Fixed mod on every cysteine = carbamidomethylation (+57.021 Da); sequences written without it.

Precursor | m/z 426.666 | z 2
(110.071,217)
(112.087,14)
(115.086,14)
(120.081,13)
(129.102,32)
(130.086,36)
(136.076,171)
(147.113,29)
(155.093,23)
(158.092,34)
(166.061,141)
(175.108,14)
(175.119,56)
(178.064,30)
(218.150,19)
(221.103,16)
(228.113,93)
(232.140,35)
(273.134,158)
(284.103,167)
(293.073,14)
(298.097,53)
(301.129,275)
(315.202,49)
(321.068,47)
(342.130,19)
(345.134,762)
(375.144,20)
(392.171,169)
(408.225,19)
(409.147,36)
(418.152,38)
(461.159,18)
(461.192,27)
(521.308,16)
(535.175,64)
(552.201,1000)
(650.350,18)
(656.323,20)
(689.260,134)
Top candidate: YHCCGR
Match probability: 99%
Next best: none close
Molecular formula: C33H49N13O10S2
Theoretical neutral mass: 851.3167 Da
Matched intensity: 80%
Backbone bonds with an ion: 5 of 5
From protein: Rod outer segment membrane protein 1 (ROM1, Q03395)
Measured neutral mass: 851.317 Da
Annotated peaks: y1 = 175.119, y2 = 232.140, y3 = 392.171, y4 = 552.201, y5 = 689.260, y5++ = 345.134, b2 = 301.129, b3 = 461.159, y1-NH3 = 158.092, y3-NH3 = 375.144, y4-NH3 = 535.175, a2 = 273.134, prec-NH3++ = 418.152, internal CC-CO = 293.073, internal HC = 298.097, internal CC = 321.068, imm(H) = 110.071, imm(R-NH3) = 112.087, imm(Y) = 136.076

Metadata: This sample is of Homo sapiens origin. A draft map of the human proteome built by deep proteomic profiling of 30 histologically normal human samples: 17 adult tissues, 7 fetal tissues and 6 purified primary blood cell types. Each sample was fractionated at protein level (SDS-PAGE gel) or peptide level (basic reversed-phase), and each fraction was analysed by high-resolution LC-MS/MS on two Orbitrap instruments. Recorded for this sample: clinical group: histologically normal; time: adult; material: retina; extract: basic reversed-phase peptide fractionation; method: basic reversed-phase fractionation, LTQ Orbitrap Elite; fraction: 24. Protease used: trypsin. Fragmentation method: HCD.